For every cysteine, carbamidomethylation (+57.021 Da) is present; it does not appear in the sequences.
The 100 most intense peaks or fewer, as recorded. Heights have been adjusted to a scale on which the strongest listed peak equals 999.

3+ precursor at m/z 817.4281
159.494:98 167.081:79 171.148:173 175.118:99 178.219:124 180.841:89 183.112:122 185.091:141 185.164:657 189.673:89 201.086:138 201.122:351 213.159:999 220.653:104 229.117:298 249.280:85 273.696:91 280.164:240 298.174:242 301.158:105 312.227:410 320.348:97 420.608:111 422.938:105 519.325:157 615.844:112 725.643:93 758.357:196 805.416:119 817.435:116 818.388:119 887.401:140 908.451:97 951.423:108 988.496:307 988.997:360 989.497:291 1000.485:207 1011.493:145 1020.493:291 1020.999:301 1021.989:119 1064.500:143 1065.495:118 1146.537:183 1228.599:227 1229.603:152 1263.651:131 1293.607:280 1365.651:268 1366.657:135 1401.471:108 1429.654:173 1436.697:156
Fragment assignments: y1 (175.12), y11 (1429.65), y17^2 (1020.49), b2 (213.16), b3 (312.23), y7-CH4SO (887.40), y8-CH4SO (1000.49), y10-CH4SO (1228.60), y11-CH4SO (1365.65), y12-CH4SO (1436.70), y17-CH4SO^2 (988.50), y17-H2O^2 (1011.49), a2 (185.16), int PSL-H2O (280.16), int PSL (298.17), y17-CH4SO^2 13C (989.00), y17-CH4SO^2 13C2 (989.50), y17^2 13C (1021.00), y10-CH4SO 13C (1229.60), y11-CH4SO 13C (1366.66)
Likeliest peptide: LVVVPSLLEAHDIIEM(+15.99)EEIER (prob. 0.90)
Modified residues: oxidation on M16 | Calculated mass: 2449.2774 Da | Bond coverage: 5 of 20 | Measured neutral mass: 2449.262 Da | Stretches of unproven order: L1-V2, P5-A10, H11-E20

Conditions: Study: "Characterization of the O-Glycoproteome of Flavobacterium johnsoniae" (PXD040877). Taxonomy: Flavobacterium johnsoniae UW101. Experimental condition: strain: UW101; material: soluble fraction; extract: SDS-PAGE gel bands, trypsin digest. Digestion was done with trypsin. Acquired on Orbitrap Fusion Lumos.